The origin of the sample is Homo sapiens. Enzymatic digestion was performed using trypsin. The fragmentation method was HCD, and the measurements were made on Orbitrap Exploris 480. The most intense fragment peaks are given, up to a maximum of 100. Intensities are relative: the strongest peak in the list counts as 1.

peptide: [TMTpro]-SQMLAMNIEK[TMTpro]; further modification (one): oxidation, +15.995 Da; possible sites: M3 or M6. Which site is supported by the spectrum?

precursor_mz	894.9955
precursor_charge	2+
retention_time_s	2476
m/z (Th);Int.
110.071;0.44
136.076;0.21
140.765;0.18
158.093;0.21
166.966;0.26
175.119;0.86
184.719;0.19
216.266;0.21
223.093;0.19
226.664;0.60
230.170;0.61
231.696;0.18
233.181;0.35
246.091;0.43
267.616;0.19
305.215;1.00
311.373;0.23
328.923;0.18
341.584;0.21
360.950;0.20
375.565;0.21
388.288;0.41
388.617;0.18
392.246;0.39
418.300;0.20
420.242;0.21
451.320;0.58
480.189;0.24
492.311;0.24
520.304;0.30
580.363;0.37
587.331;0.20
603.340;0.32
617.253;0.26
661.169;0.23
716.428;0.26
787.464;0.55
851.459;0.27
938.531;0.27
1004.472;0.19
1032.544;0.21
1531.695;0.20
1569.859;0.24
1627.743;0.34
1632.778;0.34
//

Localization to M3 is in line with b5 at 851.459 and y5 at 938.531; localization to M6 is not. M3 is the site: [TMTpro]-SQM[Oxidation]LAMNIEK[TMTpro].

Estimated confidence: confident, 99%
Fragment assignments: 451.320 (y1), 580.363 (y2), 938.531 (y5), 392.246 (b1), 520.304 (b2), 851.459 (b5), 603.340 (b3-CH4SO), 716.428 (b4-CH4SO), 787.464 (b5-CH4SO), 1032.544 (b7-CH4SO), 492.311 (a2), 305.215 (whole tag)